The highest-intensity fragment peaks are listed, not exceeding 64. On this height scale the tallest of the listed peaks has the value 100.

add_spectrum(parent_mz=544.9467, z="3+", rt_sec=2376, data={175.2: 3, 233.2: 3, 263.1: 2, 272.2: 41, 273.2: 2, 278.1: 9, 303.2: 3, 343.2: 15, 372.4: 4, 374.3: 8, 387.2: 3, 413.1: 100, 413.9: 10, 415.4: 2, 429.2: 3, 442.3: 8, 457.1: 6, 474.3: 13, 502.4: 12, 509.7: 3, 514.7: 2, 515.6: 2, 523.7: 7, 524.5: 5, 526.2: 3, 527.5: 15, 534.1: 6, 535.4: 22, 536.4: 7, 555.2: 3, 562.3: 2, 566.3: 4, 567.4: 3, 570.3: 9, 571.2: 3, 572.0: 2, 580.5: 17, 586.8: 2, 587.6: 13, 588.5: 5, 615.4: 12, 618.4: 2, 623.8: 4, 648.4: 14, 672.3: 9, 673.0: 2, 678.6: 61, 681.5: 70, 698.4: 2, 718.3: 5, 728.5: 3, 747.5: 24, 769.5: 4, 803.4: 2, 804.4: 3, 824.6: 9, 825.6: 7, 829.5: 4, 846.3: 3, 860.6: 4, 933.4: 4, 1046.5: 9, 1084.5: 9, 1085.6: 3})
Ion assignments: 175.2 is y1 +R; 272.2 is y2 +P; 387.2 is y3 +D; 474.3 is y4 +S; 587.6 is y5 +I; 829.5 is y7 +EI; 415.4 is y7^2; 678.6 is y12^2; 278.1 is b2 +YN; 618.4 is b5 +PDK; 804.4 is b7 +SV; 933.4 is b8 +E; 1046.5 is b9 +I; 523.7 is b9^2; 580.5 is b10^2 +I; 623.8 is b11^2 +S; 681.5 is b12^2 +D; 570.3 is y5-17; 672.3 is b12-18^2; 571.2 is y5-17 isotope; 588.5 is y5 isotope
Assignment: YNPDKSVEIISDPR
Match confidence: 99%
PTMs: none
Elemental formula: C71H113N19O25
Monoisotopic mass: 1631.8155 Da
Precursor error: +1.7 ppm
Explained intensity: 45%
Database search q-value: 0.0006

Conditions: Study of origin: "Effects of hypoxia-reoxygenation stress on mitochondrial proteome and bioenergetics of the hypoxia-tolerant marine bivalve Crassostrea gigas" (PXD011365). Material from Magallana gigas was analysed. Conditions of this sample: material: gill mitochondria. The digest was prepared with trypsin. Ion dissociation was performed by CID. Fragments were measured at unit resolution, so match them within 0.5 m/z.